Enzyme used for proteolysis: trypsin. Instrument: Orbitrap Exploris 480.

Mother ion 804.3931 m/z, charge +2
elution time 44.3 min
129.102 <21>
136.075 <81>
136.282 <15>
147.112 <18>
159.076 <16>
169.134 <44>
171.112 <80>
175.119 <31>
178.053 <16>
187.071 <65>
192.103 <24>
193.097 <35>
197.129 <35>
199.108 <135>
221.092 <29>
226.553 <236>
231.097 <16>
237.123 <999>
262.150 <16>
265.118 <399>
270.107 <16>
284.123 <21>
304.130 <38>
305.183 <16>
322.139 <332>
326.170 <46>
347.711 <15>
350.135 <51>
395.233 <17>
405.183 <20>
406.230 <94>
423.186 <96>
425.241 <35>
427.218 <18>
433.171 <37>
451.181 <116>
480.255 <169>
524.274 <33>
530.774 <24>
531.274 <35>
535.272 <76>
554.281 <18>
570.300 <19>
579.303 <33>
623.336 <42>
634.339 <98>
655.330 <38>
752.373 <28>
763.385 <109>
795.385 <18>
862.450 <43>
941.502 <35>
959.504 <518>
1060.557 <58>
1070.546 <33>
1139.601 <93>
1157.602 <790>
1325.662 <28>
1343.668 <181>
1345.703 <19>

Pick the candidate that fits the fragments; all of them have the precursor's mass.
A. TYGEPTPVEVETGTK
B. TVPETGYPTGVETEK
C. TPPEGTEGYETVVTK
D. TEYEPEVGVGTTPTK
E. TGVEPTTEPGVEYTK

The peptide is TYGEPTPVEVETGTK (A).

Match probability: 0.99
Explained peaks:
- a2, 237.123
- y11, 1157.602
- y9, 959.504
- b2, 265.118
- b3, 322.139
- y13, 1343.668
- y9^2, 480.255
- int(PT), 199.108
- b4, 451.181
- y7, 763.385
- y6, 634.339
- a4, 423.186
- y4, 406.230
- y11-18, 1139.601
- imm. Y, 136.075
- int(PT-28), 171.112
- y5, 535.272
- int(GE), 187.071
- y10, 1060.557
- int(YGE), 350.135
- int(PVE), 326.170
- int(PV-28), 169.134
- y8, 862.450
- int(PTPVEV), 623.336
- int(PVEVET), 655.330
- b3-18, 304.130
- b4-18, 433.171
- int(PVEV), 425.241
- int(YG-28), 193.097
- int(PV), 197.129
- int(PTPVE), 524.274
- y11^2, 579.303
- int(YG), 221.092
- y13-18, 1325.662
- y10^2, 530.774
- y1-18, 129.102
- int(GEP), 284.123
- y11-18^2, 570.300
- int(TPVE), 427.218
- int(PVEVE), 554.281
- p-18^2, 795.385
- y1, 147.112
- int(TG), 159.076
- int(ET), 231.097
- y3, 305.183